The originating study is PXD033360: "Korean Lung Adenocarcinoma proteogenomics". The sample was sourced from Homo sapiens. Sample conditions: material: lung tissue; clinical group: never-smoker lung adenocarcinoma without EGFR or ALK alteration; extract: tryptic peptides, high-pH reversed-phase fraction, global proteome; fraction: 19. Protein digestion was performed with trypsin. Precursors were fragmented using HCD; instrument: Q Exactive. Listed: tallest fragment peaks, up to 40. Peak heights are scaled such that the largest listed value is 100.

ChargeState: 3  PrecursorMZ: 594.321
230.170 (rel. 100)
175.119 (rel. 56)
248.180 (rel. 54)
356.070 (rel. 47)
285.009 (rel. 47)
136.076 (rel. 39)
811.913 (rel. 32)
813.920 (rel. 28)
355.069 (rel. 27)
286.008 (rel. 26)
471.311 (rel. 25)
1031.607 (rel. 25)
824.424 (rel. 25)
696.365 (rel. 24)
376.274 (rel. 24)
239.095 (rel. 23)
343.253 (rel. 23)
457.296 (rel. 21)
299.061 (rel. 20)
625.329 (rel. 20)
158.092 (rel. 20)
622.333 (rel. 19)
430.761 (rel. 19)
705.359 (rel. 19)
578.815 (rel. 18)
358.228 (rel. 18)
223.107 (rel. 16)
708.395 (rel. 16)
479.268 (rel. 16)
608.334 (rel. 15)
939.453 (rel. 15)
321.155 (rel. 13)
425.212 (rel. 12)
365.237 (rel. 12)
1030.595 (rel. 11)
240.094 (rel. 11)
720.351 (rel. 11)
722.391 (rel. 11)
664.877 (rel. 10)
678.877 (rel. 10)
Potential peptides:
  (+229.16)-LQTNRDGAASLSYR, probability 0.99
Chemical formula: C72[13C]4H126N23[15N]O25
Explained intensity: 46%
Protein's organism: Homo sapiens
Precursor neutral mass: 1779.941 Da
Order not shown by the fragments: T3-R5, G7-A8
Interpreted peaks:
- y1, 175.12
- y3, 425.21
- y5, 625.33
- y6, 696.37
- y8, 824.42
- y9, 939.45
- b1, 343.25
- b2, 471.31
- b6^2, 479.27
- b9^2, 578.82
- b10^2, 622.33
- b11^2, 678.88
- b12^2, 722.39
- y1-17, 158.09
- y2-17, 321.16
- Y immonium, 136.08
- tag ion, 230.17